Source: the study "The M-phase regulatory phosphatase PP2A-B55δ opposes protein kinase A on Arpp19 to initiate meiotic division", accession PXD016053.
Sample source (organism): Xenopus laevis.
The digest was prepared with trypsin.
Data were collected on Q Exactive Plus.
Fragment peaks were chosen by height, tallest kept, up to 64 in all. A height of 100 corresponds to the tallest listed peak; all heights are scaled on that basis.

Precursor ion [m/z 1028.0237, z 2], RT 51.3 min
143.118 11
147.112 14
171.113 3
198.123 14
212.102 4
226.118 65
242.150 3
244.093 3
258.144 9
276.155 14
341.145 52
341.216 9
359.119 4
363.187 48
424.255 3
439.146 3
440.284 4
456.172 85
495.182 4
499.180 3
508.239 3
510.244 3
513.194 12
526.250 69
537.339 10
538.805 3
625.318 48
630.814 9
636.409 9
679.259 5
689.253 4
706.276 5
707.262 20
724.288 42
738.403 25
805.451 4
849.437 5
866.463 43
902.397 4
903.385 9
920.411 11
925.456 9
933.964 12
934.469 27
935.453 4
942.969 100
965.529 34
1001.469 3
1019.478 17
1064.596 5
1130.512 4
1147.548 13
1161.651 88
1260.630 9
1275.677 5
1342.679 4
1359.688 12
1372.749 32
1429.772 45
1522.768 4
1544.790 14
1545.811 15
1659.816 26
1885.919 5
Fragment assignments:
- 147.112: y1 +K
- 276.155: y2 +E
- 363.187: y3 +S
- 526.250: y4 +Y
- 625.318: y5 +V
- 738.403: y6 +I
- 866.463: y7 +Q
- 965.529: y8 +V
- 1064.596: y9 +V
- 1161.651: y10 +P
- 1372.749: y12 +PN
- 1429.772: y13 +G
- 1544.790: y14 +D
- 1659.816: y15 +D
- 942.969: y17++ +PQ
- 171.113: b2 +AV
- 258.144: y2-H2O
- 508.239: y4-H2O
- 849.437: y7-NH3
- 933.964: y17-H2O++
- 143.118: a2
- 198.123: internal PQ-CO
- 212.102: internal PN
- 226.118: internal PQ
- 242.150: internal QI
- 244.093: internal QD
- 341.145: internal PQD
- 341.216: internal VQI
- 359.119: internal QDD
- 424.255: internal PVVQ
- 440.284: internal VVQI
- 456.172: internal PQDD
- 513.194: internal PQDDG
- 537.339: internal PVVQI
- 636.409: internal PVVQIV
- 934.469: y17-H2O++ isotope
Top hit: AVPQDDGPNPVVQIVYSEK
Confidence in the match: 0.99
Chemical formula: C91H143N23O31; Calculated mass: 2054.0320 Da; Precursor mass error: +0.4 ppm; Explained intensity: 80%; Backbone bonds with an ion: 15 of 18; Protein: Protein farnesyltransferase/geranylgeranyltransferase type-1 subunit alpha (fnta.S, A9ULW7); Neutral mass: 2054.033 Da